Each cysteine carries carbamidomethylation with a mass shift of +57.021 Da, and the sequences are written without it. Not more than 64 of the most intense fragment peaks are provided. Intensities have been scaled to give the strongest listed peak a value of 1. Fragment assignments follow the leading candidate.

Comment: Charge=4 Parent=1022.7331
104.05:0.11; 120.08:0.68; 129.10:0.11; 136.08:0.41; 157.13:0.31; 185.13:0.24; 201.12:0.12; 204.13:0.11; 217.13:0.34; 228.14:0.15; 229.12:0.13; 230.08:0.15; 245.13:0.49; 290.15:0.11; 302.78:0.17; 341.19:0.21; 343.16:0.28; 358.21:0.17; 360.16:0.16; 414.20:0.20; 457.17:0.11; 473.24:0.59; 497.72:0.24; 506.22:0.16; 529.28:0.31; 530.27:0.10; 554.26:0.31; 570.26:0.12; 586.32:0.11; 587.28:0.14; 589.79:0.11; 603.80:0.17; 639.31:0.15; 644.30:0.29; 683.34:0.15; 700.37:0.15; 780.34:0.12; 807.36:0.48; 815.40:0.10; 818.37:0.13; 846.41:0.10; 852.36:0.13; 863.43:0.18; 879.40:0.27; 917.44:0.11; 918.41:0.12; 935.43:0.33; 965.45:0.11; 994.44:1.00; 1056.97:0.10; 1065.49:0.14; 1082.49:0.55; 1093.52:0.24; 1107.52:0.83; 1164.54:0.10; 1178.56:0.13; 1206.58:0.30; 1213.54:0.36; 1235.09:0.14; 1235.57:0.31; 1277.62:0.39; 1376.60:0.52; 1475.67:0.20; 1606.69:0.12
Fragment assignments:
994.44  b9
1107.52  b10
120.08  imm(F)
473.24  DPFI internal
1082.49  y9
1376.60  y11
245.13  PF internal
807.36  y7
136.08  imm(Y)
1277.62  b12
1213.54  y10
217.13  PF-CO internal
935.43  y8
157.13  AI-CO internal
529.28  y5
554.26  b10 2+
1206.58  b11
644.30  y6
343.16  IND internal
879.40  b8
185.13  AI internal
497.72  b9 2+
341.19  y3
414.20  AIND internal
1475.67  y12
358.21  PFI internal
603.80  b11 2+
360.16  DPF internal
506.22  DLNY internal
228.14  IN internal
700.37  PFIDLN internal
230.08  ND internal
639.31  b12 2+
229.12  DI internal
1606.69  y13
780.34  b7
201.12  DI-CO internal
129.10  y1-H2O
204.13  y2
104.05  imm(M)
290.15  b3
586.32  PFIDL internal
Proposed sequence: AAFSCDKVDIVAINDPFIDLNYMVYMFQYDSTHGK [99%]
Formula: C185H271N43O56S3
Mass error: +4.7 ppm
Share of listed intensity explained: 80%
Bonds covered: 18 of 34
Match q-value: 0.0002
Stretches of unproven order: A1-F3, S4-K7, I13-Y22, S31-T32, G34-K35

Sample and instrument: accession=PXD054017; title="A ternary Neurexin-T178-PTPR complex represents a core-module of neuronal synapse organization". Organisms in this study: Mus musculus and Rattus norvegicus. Protease for the digest: trypsin. Tandem mass spectra were obtained by HCD.